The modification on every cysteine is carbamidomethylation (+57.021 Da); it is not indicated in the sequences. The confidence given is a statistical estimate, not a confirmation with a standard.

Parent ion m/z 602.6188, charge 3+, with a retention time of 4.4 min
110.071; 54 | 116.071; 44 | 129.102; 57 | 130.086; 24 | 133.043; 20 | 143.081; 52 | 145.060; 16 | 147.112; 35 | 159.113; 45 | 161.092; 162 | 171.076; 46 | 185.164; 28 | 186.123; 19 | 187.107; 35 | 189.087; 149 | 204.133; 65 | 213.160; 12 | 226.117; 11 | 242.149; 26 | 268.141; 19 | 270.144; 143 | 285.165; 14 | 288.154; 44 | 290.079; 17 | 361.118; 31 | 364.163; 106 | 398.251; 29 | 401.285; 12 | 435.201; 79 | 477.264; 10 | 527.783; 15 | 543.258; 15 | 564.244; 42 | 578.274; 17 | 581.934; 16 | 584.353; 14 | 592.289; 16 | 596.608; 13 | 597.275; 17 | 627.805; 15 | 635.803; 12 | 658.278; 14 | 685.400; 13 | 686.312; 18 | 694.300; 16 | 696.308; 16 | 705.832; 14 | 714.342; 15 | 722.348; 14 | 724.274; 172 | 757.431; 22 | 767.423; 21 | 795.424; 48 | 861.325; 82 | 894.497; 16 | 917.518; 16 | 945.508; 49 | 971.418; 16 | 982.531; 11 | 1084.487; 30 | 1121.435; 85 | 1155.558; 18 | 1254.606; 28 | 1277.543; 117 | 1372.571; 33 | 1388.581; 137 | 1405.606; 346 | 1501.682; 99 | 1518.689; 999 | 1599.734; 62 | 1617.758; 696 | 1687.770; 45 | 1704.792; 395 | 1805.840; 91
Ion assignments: 147.112 [y_1], 204.133 [y_2], 364.163 [y_3], 435.201 [y_4], 564.244 [y_5], 724.274 [y_6], 861.325 [y_7], 1121.435 [y_9], 1277.543 [y_10], 1405.606 [y_11], 1518.689 [y_12], 1617.758 [y_13], 1704.792 [y_14], 189.087 [b_2], 288.154 [b_3], 685.400 [b_6], 945.508 [b_8], 129.102 [y_1-H2O], 130.086 [y_1-NH3], 186.123 [y_2-H2O], 187.107 [y_2-NH3], 1388.581 [y_11-NH3], 694.300 [y_11-H2O²⁺], 1501.682 [y_12-NH3], 1599.734 [y_13-H2O], 1687.770 [y_14-NH3], 171.076 [b_2-H2O], 270.144 [b_3-H2O], 161.092 [a_2], 917.518 [a_8], 596.608 [p-H2O³⁺], 1805.840 [p], 185.164 [internal VL-CO], 213.160 [internal VL], 242.149 [internal LQ], 285.165 [internal QR], 290.079 [internal CE], 361.118 [internal CEA], 398.251 [internal LQR], 110.071 [H immonium], 133.043 [C(cam) immonium]
Best match: TSVLQRPYHCEACGK [0.99]
Formula: C75H120N24O24S2
Monoisotopic mass: 1804.8349 Da
Mass error: -0.2 ppm
Backbone bonds with an ion: 13 of 14
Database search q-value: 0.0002
Measured neutral mass: 1804.835 Da
Stretches of unproven order: P7-Y8

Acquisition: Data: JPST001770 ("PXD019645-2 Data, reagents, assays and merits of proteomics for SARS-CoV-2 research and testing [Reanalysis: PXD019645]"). The peptides come from proteins digested with trypsin. The instrument was Orbitrap Fusion Lumos.